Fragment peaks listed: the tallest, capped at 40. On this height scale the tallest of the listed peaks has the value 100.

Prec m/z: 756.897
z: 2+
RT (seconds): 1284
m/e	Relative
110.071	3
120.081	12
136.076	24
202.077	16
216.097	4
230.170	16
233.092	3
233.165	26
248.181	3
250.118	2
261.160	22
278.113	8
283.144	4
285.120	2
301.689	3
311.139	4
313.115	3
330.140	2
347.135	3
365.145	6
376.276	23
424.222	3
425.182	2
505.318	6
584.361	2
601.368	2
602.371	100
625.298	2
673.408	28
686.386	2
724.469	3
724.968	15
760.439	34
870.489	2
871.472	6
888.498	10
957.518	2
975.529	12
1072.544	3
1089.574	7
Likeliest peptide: LFYNSQSAPEK[TMT6plex]
Confidence: 0.99
Could also be: n/a
Modifications: a TMT 6/10/11-plex tag on K11
Formula: C66[13C]4H106N15[15N]O21
Theoretical neutral mass: 1511.7823 Da
Explained intensity: 88%
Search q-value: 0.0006
Explained peaks: 120.081 = F immonium, 136.076 = Y immonium, 216.097 = internal-SQ, 230.170 = tag ion, 233.165 = a2, 250.118 = internal-YN-CO, 261.160 = b2, 278.113 = internal-YN, 283.144 = internal-FY-CO, 311.139 = internal-FY, 330.140 = internal-NSQ, 347.135 = internal-YNS-H2O, 365.145 = internal-YNS, 376.276 = y1, 424.222 = b3, 425.182 = internal-FYN, 505.318 = y2, 584.361 = y3-H2O, 602.371 = y3, 625.298 = b5, 673.408 = y4, 760.439 = y5, 870.489 = y6-H2O, 871.472 = y6-NH3, 888.498 = y6, 957.518 = y7-H2O, 975.529 = y7, 1072.544 = y8-NH3, 1089.574 = y8

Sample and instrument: Sample origin: Chryseobacterium sp. P567. Recorded for this sample: strain: WX1; material: cells; time: 24 h; medium: doxycycline degradation medium. Enzyme: trypsin. Measured on Orbitrap Exploris 480 (HCD).